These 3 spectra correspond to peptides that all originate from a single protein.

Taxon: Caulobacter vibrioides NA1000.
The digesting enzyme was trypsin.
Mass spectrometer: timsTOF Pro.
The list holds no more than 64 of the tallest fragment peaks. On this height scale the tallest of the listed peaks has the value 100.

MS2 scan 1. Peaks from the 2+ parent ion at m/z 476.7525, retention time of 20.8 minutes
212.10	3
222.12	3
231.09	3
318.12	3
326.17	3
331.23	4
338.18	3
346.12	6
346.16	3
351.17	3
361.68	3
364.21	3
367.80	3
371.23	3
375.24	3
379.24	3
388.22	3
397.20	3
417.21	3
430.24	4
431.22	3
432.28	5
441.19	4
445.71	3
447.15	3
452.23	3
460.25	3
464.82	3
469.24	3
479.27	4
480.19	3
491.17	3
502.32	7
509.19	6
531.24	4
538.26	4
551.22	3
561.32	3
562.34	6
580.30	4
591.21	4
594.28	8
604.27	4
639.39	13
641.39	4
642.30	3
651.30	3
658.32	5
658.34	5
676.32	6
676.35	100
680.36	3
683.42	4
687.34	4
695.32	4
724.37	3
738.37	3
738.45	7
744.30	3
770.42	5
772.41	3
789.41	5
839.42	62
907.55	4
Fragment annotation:
331.23	y3 +LAK
432.28	y4 +T
561.32	y5 +E
676.35	y6 +D
839.42	y7 +Y
658.34	y6-H2O
604.27	b5-H2O
346.12	int DET
509.19	int YDET
Best hit: LYDETLAK
Estimated confidence: 0.99

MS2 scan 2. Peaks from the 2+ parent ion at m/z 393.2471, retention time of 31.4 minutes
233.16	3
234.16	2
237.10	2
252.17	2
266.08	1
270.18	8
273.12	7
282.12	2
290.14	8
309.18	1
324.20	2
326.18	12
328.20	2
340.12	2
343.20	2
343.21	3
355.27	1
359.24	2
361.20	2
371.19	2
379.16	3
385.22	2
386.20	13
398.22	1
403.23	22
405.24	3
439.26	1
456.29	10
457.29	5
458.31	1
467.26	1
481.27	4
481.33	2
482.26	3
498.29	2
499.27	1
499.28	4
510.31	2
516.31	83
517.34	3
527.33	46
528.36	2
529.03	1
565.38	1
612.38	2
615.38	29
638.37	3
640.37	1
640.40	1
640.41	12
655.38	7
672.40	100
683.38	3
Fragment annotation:
290.14	y2 +DR
403.23	y3 +L
516.31	y4 +L
615.38	y5 +V
672.40	y6 +G
270.18	b3 +LGV
273.12	y2-NH3
385.22	y3-H2O
386.20	y3-NH3
499.28	y4-NH3
655.38	y6-NH3
252.17	b3-H2O
Best hit: LGVLLDR
Estimated confidence: 0.99

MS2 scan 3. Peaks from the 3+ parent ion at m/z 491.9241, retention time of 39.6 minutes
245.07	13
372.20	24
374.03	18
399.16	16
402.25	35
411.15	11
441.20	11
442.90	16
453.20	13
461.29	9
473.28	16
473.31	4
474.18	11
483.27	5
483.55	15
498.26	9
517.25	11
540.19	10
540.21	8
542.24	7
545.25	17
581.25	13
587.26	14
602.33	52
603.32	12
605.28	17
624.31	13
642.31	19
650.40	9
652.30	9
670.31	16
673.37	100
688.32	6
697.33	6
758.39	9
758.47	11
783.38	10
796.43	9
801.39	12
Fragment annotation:
402.25	y3 +LNR
473.28	y4 +A
602.33	y5 +E
673.37	y6 +A
474.18	b5
688.32	b7 +LT
801.39	b8 +L
670.31	b7-H2O
Best hit: AGDETLTLAEALNR
Estimated confidence: 0.99

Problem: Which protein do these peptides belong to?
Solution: Oligoendopeptidase F (CCNA_03422, A0A0H3CEW3).

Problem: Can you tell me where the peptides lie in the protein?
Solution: LGVLLDR (58-64), LYDETLAK (178-185), AGDETLTLAEALNR (190-203).

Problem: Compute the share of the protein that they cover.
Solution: Covered: 29 of 596 residues = 5%.